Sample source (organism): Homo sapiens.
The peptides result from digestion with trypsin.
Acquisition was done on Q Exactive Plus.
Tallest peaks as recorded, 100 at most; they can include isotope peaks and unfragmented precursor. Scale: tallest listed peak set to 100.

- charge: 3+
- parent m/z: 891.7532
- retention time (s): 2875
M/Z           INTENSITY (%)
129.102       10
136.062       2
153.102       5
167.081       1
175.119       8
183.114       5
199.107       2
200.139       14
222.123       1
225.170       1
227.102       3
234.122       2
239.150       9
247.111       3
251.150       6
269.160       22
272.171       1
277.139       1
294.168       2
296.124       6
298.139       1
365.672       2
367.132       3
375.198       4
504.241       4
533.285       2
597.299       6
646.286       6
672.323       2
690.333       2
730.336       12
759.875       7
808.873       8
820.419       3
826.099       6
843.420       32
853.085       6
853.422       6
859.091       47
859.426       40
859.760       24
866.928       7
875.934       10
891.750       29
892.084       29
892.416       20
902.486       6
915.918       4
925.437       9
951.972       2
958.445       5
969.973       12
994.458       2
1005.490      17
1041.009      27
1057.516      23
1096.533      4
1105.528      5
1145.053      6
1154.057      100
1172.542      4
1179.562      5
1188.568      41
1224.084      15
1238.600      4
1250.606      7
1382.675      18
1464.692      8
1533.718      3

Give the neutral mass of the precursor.
2672.238 Da. Working: subtract the proton mass 1.00728 from the m/z, then multiply by 3.

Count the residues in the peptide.
24 residues.

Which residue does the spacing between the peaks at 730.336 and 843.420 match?
For a gap of 113.084, the match is leucine or isoleucine (L/I), with residue mass 113.084.

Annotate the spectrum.
175.119 is y1, 183.114 is b2-NH3, 199.107 is internal TP, 200.139 is b2, 227.102 is internal PE, 269.160 is b3-H3PO4, 298.139 is internal PEA, 365.672 is y6++, 375.198 is y3, 504.241 is y4, 597.299 is b12-H3PO4++, 646.286 is b12++, 730.336 is y6, 759.875 is b15-H3PO4++, 808.873 is b15++, 843.420 is y7, 859.091 is parent-H3PO4+++, 859.426 is parent-H3PO4+++ 13C, 859.760 is parent-H3PO4+++ 13C2, 866.928 is b17-H3PO4++, 875.934 is y15++, 891.750 is parent+++, 892.084 is parent+++ 13C, 892.416 is parent+++ 13C2, 915.918 is b17++, 958.445 is y8, 969.973 is y17++, 1005.490 is y18++, 1041.009 is y19++, 1057.516 is y9, 1096.533 is y20-H2O++, 1105.528 is y20++, 1145.053 is y21-H2O++, 1154.057 is y21++, 1172.542 is y10, 1188.568 is y22-H3PO4++, 1224.084 is y23-H3PO4++, 1382.675 is y12

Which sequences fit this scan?
KAS(+79.97)PEAASTPRDPIDVDLPEEAER [confident]

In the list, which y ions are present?
y1, y3, y4, y6, y7, y8, y9, y10, y12, y15, y17, y18, y19, y20 and y21.

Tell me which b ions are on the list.
b2, b12, b15 and b17.

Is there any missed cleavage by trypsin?
Yes: after K1 and R11 (2 in all).

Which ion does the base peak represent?
m/z 1154.057 is y21++: the last 21 residues (PEAASTPRDPIDVDLPEEAER), charge 2+.